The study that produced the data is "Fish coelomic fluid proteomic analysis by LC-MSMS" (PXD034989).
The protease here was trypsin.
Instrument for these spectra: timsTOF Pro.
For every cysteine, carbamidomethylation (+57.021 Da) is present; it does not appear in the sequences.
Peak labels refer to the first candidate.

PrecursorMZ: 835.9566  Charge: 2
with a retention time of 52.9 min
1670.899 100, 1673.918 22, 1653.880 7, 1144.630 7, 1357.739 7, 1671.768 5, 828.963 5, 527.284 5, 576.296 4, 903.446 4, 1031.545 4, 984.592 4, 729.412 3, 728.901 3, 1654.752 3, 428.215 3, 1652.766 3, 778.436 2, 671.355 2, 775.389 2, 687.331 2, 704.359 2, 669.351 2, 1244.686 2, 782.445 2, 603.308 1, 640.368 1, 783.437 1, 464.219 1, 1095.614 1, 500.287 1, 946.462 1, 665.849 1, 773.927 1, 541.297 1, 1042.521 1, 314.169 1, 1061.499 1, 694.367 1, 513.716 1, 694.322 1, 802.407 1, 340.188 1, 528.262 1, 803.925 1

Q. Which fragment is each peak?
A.
y5: 576.296
y6 +Q: 704.359
y7 +A: 775.389
y8 +Q: 903.446
y9 +K: 1031.545
y10 +L: 1144.630
y12 +NV: 1357.739
y13^2+ +V: 728.901
y14^2+ +V: 778.436
b3 +DVV: 314.169
b4 +N: 428.215
b5 +V: 527.284
b6 +L: 640.368
b10: 1095.614
y6-NH3: 687.331
p: 1670.899

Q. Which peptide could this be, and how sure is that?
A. DVVNVLKQAQLNSDK, probability 0.99